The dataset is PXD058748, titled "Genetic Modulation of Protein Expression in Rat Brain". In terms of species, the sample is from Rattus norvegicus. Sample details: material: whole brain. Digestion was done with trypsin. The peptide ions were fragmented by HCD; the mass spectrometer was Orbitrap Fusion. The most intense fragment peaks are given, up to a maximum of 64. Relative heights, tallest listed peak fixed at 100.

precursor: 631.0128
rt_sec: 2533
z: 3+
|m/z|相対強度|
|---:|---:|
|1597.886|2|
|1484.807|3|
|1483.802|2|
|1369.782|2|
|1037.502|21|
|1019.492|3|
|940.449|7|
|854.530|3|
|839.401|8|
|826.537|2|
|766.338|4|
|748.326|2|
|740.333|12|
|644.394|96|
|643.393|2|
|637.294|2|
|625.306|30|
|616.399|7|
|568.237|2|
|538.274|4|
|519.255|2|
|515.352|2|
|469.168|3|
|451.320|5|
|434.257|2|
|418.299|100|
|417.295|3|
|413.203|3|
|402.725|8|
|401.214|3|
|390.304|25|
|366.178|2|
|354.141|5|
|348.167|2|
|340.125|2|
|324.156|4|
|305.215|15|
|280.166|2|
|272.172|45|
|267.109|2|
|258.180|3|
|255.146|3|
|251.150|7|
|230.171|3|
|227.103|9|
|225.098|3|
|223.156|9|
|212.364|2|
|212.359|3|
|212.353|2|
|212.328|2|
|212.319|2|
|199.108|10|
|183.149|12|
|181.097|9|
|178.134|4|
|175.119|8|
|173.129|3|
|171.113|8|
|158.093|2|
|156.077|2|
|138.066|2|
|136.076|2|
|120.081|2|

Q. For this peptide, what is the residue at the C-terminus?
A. Arginine [R].

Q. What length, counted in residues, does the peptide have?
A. Peptide length = 14 residues.

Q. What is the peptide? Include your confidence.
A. (tmtpro)-IPEPIPTVDSHEPR
Conf.: firm, 99%

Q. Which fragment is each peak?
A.
mz,ion
175.119,y1 +R
272.172,y2 +P
401.214,y3 +E
538.274,y4 +H
625.306,y5 +S
740.333,y6 +D
839.401,y7 +V
940.449,y8 +T
1037.502,y9 +P
519.255,y9++
418.299,b1 +(tmtpro)-I
515.352,b2 +P
644.394,b3 +E
854.530,b5 +PI
158.093,y1-NH3
255.146,y2-NH3
1019.492,y9-H2O
390.304,a1
616.399,a3
826.537,a5
171.113,int PT-CO
181.097,int PT-H2O
199.108,int PT
225.098,int SH
227.103,int PE
267.109,int HE
324.156,int PEP
340.125,int DSH
354.141,int SHE
413.203,int PTVD
469.168,int DSHE
637.294,int PTVDSH
305.215,tag ion

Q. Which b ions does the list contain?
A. b1, b2, b3 and b5.

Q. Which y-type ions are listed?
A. y1, y2, y3, y4, y5, y6, y7, y8 and y9.

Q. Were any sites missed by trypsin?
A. None were missed.